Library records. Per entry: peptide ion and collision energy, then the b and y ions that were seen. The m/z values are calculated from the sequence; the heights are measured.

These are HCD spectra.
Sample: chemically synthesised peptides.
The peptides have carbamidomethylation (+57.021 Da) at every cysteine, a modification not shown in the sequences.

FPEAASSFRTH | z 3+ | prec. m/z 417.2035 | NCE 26
m/z 156.077 intensidad 509 "y1+";
m/z 245.128 intensidad 100 "b2+";
m/z 257.124 intensidad 30 "y2+";
m/z 280.651 intensidad 20 "y4++";
m/z 324.167 intensidad 40 "y5++";
m/z 367.683 intensidad 150 "y6++";
m/z 374.171 intensidad 20 "b3+";
m/z 403.201 intensidad 160 "y7++";
m/z 413.226 intensidad 60 "y3+";
m/z 438.720 intensidad 350 "y8++";
m/z 445.208 intensidad 20 "b4+";
m/z 503.241 intensidad 460 "y9++";
m/z 516.245 intensidad 10 "b5+";
m/z 547.767 intensidad 20 "b10++";
m/z 551.767 intensidad 999 "y10++";
m/z 560.294 intensidad 110 "y4+";
m/z 647.326 intensidad 160 "y5+";
m/z 734.358 intensidad 290 "y6+";
m/z 805.395 intensidad 180 "y7+";
m/z 876.432 intensidad 210 "y8+";
m/z 1005.475 intensidad 70 "y9+"

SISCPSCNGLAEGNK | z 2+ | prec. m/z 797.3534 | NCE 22
m/z 147.113 intensidad 20 "y1+";
m/z 201.123 intensidad 130 "b2+";
m/z 261.156 intensidad 10 "y2+";
m/z 288.155 intensidad 70 "b3+";
m/z 318.177 intensidad 130 "y3+";
m/z 447.220 intensidad 110 "y4+";
m/z 448.186 intensidad 190 "b4+";
m/z 518.257 intensidad 130 "y5+";
m/z 573.764 intensidad 310 "y11++";
m/z 653.779 intensidad 500 "y12++";
m/z 688.362 intensidad 60 "y7+";
m/z 697.295 intensidad 899 "y13++";
m/z 753.837 intensidad 30 "y14++";
m/z 792.302 intensidad 10 "b7+";
m/z 802.405 intensidad 70 "y8+";
m/z 906.344 intensidad 20 "b8+";
m/z 962.436 intensidad 50 "y9+";
m/z 1049.468 intensidad 70 "y10+";
m/z 1076.450 intensidad 60 "b10+";
m/z 1146.521 intensidad 999 "y11+";
m/z 1276.530 intensidad 80 "b12+";
m/z 1306.551 intensidad 70 "y12+";
m/z 1393.583 intensidad 140 "y13+"

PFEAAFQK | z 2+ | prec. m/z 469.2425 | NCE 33
m/z 147.113 intensidad 999 "y1+";
m/z 245.128 intensidad 579 "b2+";
m/z 275.171 intensidad 330 "y2+";
m/z 374.171 intensidad 450 "b3+";
m/z 422.240 intensidad 549 "y3+";
m/z 445.208 intensidad 290 "b4+";
m/z 493.277 intensidad 250 "y4+";
m/z 516.245 intensidad 290 "b5+";
m/z 564.314 intensidad 509 "y5+";
m/z 693.357 intensidad 759 "y6+";
m/z 840.425 intensidad 709 "y7+"

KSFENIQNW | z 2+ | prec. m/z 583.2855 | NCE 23
m/z 205.097 intensidad 539 "y1+";
m/z 216.134 intensidad 30 "b2+";
m/z 319.140 intensidad 819 "y2+";
m/z 360.190 intensidad 40 "b6++";
m/z 363.203 intensidad 40 "b3+";
m/z 424.219 intensidad 70 "b7++";
m/z 447.199 intensidad 190 "y3+";
m/z 481.241 intensidad 130 "b8++";
m/z 492.245 intensidad 130 "b4+";
m/z 560.283 intensidad 100 "y4+";
m/z 606.288 intensidad 140 "b5+";
m/z 674.326 intensidad 50 "y5+";
m/z 719.372 intensidad 490 "b6+";
m/z 803.368 intensidad 20 "y6+";
m/z 847.431 intensidad 999 "b7+";
m/z 961.474 intensidad 749 "b8+"

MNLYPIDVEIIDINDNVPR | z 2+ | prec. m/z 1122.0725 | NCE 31
m/z 175.119 intensidad 30 "y1+";
m/z 246.091 intensidad 999 "b2+";
m/z 272.172 intensidad 160 "y2+";
m/z 359.175 intensidad 869 "b3+";
m/z 371.240 intensidad 40 "y3+";
m/z 485.283 intensidad 240 "y4+";
m/z 522.238 intensidad 60 "b4+";
m/z 600.310 intensidad 40 "y5+";
m/z 714.353 intensidad 160 "y6+";
m/z 827.437 intensidad 280 "y7+";
m/z 861.457 intensidad 20 "y15++";
m/z 942.464 intensidad 270 "y8+";
m/z 942.989 intensidad 60 "y16++";
m/z 1055.548 intensidad 310 "y9+";
m/z 1056.552 intensidad 140 "y18++";
m/z 1168.632 intensidad 200 "y10+";
m/z 1297.675 intensidad 270 "y11+";
m/z 1396.743 intensidad 120 "y12+";
m/z 1511.770 intensidad 140 "y13+";
m/z 1624.854 intensidad 10 "y14+";
m/z 1721.907 intensidad 380 "y15+"

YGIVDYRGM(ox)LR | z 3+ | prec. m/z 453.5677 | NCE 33
m/z 175.119 intensidad 133 "y1+";
m/z 221.092 intensidad 200 "b2+";
m/z 288.203 intensidad 17 "y2+";
m/z 334.176 intensidad 50 "b3+";
m/z 406.216 intensidad 999 "y6++";
m/z 463.729 intensidad 150 "y7++";
m/z 492.260 intensidad 50 "y4+";
m/z 513.263 intensidad 316 "y8++";
m/z 569.805 intensidad 250 "y9++";
m/z 598.316 intensidad 999 "y10++"

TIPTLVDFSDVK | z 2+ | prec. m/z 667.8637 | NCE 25
m/z 215.139 intensidad 60 "b2+";
m/z 246.181 intensidad 30 "y2+";
m/z 312.192 intensidad 10 "b3+";
m/z 560.798 intensidad 999 "y10++";
m/z 595.309 intensidad 10 "y5+";
m/z 710.336 intensidad 30 "y6+";
m/z 809.404 intensidad 40 "y7+";
m/z 922.488 intensidad 50 "y8+";
m/z 1023.536 intensidad 30 "y9+";
m/z 1120.589 intensidad 210 "y10+"

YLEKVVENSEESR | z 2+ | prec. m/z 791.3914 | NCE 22
m/z 175.119 intensidad 20 "y1+";
m/z 262.151 intensidad 280 "y2+";
m/z 277.155 intensidad 160 "b2+";
m/z 391.194 intensidad 50 "y3+";
m/z 406.197 intensidad 210 "b3+";
m/z 534.292 intensidad 240 "b4+";
m/z 588.796 intensidad 350 "y10++";
m/z 607.268 intensidad 60 "y5+";
m/z 633.361 intensidad 609 "b5+";
m/z 653.318 intensidad 529 "y11++";
m/z 709.860 intensidad 50 "y12++";
m/z 721.311 intensidad 460 "y6+";
m/z 732.429 intensidad 300 "b6+";
m/z 850.354 intensidad 480 "y7+";
m/z 861.472 intensidad 320 "b7+";
m/z 949.422 intensidad 999 "y8+";
m/z 1048.491 intensidad 529 "y9+";
m/z 1176.585 intensidad 120 "y10+";
m/z 1320.632 intensidad 150 "b11+"